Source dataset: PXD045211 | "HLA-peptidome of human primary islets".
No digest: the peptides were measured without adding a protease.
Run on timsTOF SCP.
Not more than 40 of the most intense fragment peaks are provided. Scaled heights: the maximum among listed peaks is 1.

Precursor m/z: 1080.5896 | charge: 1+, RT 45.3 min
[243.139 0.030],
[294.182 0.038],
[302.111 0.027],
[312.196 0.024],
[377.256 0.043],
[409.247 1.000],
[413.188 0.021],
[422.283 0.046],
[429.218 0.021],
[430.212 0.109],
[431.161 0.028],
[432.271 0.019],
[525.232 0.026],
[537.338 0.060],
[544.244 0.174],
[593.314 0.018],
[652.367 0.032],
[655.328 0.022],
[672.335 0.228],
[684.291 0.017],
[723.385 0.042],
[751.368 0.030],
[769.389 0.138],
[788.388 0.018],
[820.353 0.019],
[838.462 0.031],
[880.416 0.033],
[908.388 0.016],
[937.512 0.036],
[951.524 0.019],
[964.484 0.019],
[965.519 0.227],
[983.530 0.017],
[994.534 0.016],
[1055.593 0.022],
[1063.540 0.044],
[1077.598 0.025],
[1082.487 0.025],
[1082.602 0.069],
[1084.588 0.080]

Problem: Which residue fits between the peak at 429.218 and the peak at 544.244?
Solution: The gap amounts to 115.026; the matching residue is aspartate (D) at residue mass 115.027.

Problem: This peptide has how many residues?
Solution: 9 residues.

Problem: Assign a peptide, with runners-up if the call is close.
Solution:
- IEWDKPPVP - 99%

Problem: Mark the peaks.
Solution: y4 = 409.25; b5 = 672.34; b8 = 965.52; b4 = 544.24; b6 = 769.39; int(WDK) = 430.21; y5 = 537.34; int(KPPV) = 422.28; p-NH3 = 1063.54; y3-H2O = 294.18; a8 = 937.51; y6 = 652.37; y7 = 838.46; b2 = 243.14; b6-H2O = 751.37; int(EWD) = 431.16; int(WD) = 302.11; y3 = 312.20; b5-NH3 = 655.33; b3 = 429.22

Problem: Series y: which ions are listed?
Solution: y3, y4, y5, y6 and y7.